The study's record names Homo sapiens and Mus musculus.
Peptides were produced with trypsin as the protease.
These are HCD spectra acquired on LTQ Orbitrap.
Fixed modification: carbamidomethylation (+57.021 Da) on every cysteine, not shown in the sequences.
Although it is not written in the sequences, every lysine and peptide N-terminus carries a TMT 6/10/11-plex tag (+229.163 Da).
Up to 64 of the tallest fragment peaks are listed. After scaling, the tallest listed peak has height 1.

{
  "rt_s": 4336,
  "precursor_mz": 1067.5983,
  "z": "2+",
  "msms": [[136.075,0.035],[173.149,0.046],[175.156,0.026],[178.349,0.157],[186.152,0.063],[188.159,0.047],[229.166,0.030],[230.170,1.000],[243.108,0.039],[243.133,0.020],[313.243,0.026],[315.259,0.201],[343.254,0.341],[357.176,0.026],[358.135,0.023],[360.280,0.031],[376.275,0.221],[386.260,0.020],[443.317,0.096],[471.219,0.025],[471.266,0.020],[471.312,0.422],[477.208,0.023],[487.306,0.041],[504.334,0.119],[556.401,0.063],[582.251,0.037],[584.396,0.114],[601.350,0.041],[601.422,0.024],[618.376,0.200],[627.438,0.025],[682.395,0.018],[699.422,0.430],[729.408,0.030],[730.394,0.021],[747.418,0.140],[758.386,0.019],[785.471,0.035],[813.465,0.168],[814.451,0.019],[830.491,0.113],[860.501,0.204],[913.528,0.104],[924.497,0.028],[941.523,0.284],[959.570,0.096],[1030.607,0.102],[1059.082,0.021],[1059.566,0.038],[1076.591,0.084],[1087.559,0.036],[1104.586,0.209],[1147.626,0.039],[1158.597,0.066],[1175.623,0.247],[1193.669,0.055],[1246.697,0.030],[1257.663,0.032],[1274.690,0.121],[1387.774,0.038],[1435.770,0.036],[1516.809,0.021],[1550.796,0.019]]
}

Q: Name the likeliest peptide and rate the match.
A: LQLDNQYAVLENQK - 0.99

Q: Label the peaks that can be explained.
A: 230.170: intact tag; 699.422: b4; 471.312: b2; 343.254: b1; 941.523: b6; 1175.623: b8; 376.275: y1; 1104.586: b7; 860.501: y5; 315.259: a1; 618.376: y3; 813.465: b5; 747.418: y4; 1274.690: b9; 504.334: y2; 584.396: b3; 913.528: a6; 1030.607: y7; 443.317: a2; 959.570: y6; 1076.591: a7; 1158.597: b8-NH3; 556.401: a3; 1193.669: y8; 601.350: y3-NH3; 487.306: y2-NH3; 1147.626: a8; 243.108: int(NQ); 1387.774: b10; 1087.559: b7-NH3; 1435.770: y10; 136.075: Y immonium; 785.471: a5; 1257.663: b9-NH3; 1246.697: a9; 729.408: y4-H2O; 924.497: b6-NH3; 357.176: int(QLD); 471.219: int(QLDN); 358.135: int(DNQ); 477.208: int(NQYA); 1059.082: precursor-NH3(2+); 730.394: y4-NH3; 1516.809: b11; 243.133: int(LE); 1550.796: y11; 682.395: b4-NH3